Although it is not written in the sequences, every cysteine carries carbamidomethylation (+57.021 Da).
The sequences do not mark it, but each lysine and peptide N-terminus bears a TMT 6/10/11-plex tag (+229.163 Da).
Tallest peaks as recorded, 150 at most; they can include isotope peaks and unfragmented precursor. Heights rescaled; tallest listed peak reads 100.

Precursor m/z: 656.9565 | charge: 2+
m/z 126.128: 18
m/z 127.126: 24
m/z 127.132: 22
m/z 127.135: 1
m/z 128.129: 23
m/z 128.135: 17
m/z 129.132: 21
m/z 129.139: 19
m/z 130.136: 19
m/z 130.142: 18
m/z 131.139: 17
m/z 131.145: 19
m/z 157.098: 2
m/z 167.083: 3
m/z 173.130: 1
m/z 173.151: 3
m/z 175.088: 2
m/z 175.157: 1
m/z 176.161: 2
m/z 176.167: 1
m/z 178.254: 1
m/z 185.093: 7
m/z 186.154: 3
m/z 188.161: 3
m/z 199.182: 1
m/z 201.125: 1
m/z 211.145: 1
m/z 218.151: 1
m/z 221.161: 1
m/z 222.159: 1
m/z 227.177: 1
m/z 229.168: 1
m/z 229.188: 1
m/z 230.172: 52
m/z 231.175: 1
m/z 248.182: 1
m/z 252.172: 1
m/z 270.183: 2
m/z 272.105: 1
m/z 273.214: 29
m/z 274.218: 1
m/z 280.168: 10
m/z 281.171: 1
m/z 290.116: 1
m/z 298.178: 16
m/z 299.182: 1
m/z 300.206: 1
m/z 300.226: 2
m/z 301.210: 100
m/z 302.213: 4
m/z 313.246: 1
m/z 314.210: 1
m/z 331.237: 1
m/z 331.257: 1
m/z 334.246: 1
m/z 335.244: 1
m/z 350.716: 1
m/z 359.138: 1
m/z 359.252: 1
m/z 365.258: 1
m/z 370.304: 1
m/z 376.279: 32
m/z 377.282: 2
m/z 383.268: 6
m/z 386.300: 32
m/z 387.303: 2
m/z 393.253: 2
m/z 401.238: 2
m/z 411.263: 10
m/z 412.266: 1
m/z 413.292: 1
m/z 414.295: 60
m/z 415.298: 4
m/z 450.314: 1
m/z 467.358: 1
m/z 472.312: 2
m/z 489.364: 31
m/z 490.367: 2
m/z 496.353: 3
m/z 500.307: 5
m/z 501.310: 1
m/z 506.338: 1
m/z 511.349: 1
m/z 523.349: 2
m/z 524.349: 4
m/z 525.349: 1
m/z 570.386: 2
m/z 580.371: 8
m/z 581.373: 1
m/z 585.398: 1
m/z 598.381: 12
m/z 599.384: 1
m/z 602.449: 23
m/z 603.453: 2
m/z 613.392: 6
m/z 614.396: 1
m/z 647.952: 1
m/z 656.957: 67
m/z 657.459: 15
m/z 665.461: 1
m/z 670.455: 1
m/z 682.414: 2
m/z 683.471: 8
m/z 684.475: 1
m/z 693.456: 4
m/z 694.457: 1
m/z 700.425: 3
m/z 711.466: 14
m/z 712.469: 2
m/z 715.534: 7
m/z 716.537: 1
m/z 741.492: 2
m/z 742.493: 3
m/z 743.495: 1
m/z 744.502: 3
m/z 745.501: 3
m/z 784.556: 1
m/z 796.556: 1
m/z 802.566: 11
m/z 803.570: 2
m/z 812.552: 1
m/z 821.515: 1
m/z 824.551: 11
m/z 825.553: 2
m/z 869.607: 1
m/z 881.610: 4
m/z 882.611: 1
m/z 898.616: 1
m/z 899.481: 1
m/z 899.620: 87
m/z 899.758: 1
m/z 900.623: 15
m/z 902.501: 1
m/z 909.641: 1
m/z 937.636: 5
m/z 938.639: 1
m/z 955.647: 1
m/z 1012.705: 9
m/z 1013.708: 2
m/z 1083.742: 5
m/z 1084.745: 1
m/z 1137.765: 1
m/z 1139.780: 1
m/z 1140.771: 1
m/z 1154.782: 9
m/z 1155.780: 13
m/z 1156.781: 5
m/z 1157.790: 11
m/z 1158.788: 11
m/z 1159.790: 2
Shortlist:
- AIPSIILK, firm, 99%
Calculated monoisotopic mass: 1311.8896 Da
Precursor error: +6.8 ppm
Matched intensity: 86%
Bond coverage: 7 of 7
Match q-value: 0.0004
Precursor neutral mass: 1311.898 Da
Peak assignments:
* 376.279 = y1
* 489.364 = y2
* 602.449 = y3
* 715.534 = y4
* 802.566 = y5
* 899.620 = y6
* 450.314 = y6(2+)
* 1012.705 = y7
* 301.210 = b1
* 414.295 = b2
* 511.349 = b3
* 598.381 = b4
* 711.466 = b5
* 824.551 = b6
* 937.636 = b7
* 359.252 = y1-NH3
* 784.556 = y5-H2O
* 881.610 = y6-H2O
* 580.371 = b4-H2O
* 693.456 = b5-H2O
* 273.214 = a1
* 386.300 = a2
* 570.386 = a4
* 683.471 = a5
* 796.556 = a6
* 909.641 = a7
* 647.952 = p-H2O(2+)
* 656.957 = p(2+)
* 157.098 = int(PS-CO)
* 167.083 = int(PS-H2O)
* 173.130 = int(SI-CO)
* 185.093 = int(PS)
* 199.182 = int(II-CO)
* 201.125 = int(SI)
* 211.145 = int(IP)
* 227.177 = int(II)
* 280.168 = int(IPS-H2O)
* 298.178 = int(IPS)
* 314.210 = int(SII)
* 411.263 = int(IPSI)
* 524.349 = int(PSIIL)
* 230.172 = cleaved tag
* 126.128 = reporter ion
* 127.126 = reporter ion
* 127.132 = reporter ion
* 127.135 = reporter ion
* 128.129 = reporter ion
* 128.135 = reporter ion
* 129.132 = reporter ion
* 129.139 = reporter ion
* 130.136 = reporter ion
* 130.142 = reporter ion
* 131.139 = reporter ion
* 131.145 = reporter ion
* 231.175 = cleaved tag isotope
* 274.218 = a1 isotope
* 281.171 = int(IPS-H2O) isotope
* 299.182 = int(IPS) isotope
* 302.213 = b1 isotope
* 377.282 = y1 isotope
* 387.303 = a2 isotope
* 412.266 = int(IPSI) isotope
* 415.298 = b2 isotope
* 490.367 = y2 isotope
* 525.349 = int(PSIIL) isotope
* 581.373 = b4-H2O isotope
* 599.384 = b4 isotope
* 603.453 = y3 isotope
* 657.459 = p(2+) isotope
* 684.475 = a5 isotope
* 694.457 = b5-H2O isotope
* 712.469 = b5 isotope
* 716.537 = y4 isotope
* 803.570 = y5 isotope
* 825.553 = b6 isotope
* 882.611 = y6-H2O isotope
* 900.623 = y6 isotope
* 938.639 = b7 isotope
* 1013.708 = y7 isotope

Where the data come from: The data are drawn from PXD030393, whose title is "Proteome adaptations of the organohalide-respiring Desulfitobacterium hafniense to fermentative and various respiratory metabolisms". The biological source of the sample is Desulfitobacterium hafniense DCB-2. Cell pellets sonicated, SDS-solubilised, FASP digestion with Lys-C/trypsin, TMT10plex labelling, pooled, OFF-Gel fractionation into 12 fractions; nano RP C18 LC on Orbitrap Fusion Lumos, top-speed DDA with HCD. Conditions of this sample: strain: DCB-2; material: cells; extract: OFF-Gel peptide fraction; fraction: 12. Proteins were digested with trypsin. Tandem mass spectra were obtained on Orbitrap Fusion Lumos by means of HCD fragmentation.